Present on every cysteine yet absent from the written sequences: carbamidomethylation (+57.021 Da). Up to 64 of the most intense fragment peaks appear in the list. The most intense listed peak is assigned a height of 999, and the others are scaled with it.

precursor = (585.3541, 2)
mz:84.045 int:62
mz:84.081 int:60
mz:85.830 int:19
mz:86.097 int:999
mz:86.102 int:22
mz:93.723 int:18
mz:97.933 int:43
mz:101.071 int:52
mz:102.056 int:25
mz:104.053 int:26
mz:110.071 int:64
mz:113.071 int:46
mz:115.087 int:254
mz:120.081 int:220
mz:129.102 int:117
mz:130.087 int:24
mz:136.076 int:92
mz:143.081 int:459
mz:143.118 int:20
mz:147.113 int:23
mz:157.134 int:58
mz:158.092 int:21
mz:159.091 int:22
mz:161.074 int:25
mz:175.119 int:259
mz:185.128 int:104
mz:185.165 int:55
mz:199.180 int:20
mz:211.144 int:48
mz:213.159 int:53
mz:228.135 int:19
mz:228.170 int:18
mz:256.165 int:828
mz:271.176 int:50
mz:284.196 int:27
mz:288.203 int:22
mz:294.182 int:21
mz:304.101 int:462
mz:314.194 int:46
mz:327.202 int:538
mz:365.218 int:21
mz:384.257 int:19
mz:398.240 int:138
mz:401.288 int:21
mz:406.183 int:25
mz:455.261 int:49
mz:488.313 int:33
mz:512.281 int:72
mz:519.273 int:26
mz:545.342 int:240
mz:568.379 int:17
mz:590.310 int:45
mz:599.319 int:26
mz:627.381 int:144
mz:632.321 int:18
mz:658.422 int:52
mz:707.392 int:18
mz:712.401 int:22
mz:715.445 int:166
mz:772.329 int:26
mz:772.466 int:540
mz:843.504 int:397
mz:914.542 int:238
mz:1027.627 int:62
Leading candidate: [Carbamyl]-VLAAGGLGSIIR, probability 90%
Modifications: carbamylation on the N-terminus
Mass error: +0.7 ppm
Matched intensity: 73%
Bonds covered: 10 of 11
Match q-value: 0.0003
Protein match: Actin-related protein 2/3 complex subunit 5 (NEMVEDRAFT_v1g182709, A7RWB9)
Residues: 131-142
Observed mass: 1168.694 Da
Stretches of unproven order: G8-S9
Fragment matches:
ion	m/z
y_1	175.119
y_2	288.203
y_3	401.288
y_5	545.342
y_6	658.422
y_7	715.445
y_8	772.466
y_9	843.504
y_10	914.542
y_11	1027.627
b_1	143.081
b_2	256.165
b_3	327.202
b_4	398.240
b_5	455.261
b_6	512.281
y_1-NH3	158.092
y_2-NH3	271.176
y_3-NH3	384.257
a_1	115.087
a_2	228.170
internal-LA-CO	157.134
internal-LA	185.128
internal-GGL	228.135
Imm-L/I	86.097

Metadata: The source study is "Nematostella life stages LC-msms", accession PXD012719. The sample was prepared from Nematostella vectensis. Proteolysis: trypsin. Recorded with HCD fragmentation (instrument: Q Exactive).